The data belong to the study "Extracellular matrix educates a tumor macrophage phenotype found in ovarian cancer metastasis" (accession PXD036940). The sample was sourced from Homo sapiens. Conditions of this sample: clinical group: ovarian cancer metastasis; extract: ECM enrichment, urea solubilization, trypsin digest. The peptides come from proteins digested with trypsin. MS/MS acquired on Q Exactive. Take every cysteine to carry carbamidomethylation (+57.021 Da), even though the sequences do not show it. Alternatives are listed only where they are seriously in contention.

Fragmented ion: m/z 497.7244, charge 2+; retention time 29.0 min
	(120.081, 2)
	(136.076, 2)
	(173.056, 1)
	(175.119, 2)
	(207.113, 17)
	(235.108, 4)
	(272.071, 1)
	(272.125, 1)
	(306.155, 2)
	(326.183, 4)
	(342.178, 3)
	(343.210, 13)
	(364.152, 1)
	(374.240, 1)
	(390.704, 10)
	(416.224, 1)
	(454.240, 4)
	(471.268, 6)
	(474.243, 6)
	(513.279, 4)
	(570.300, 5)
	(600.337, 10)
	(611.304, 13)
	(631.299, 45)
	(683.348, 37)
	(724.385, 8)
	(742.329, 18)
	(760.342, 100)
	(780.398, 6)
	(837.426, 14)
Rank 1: SFECQPAR
Estimated confidence: high
Modified residues: only the fixed ones
Chemical formula: C41H63N13O14S
Theoretical neutral mass: 993.4338 Da
Error: +0.4 ppm
Cleavages seen: 5 of 7
From protein: Collagen alpha-1(VI) chain (COL6A1, P12109)
Organism: Homo sapiens
Precursor neutral mass: 993.434 Da
Peak annotations:
120.08	imm(F)
175.12	y1
207.11	a2
235.11	b2
326.18	y3-NH3
343.21	y3
364.15	b3
454.24	y4-NH3
471.27	y4
631.30	y5
742.33	y6-H2O
760.34	y6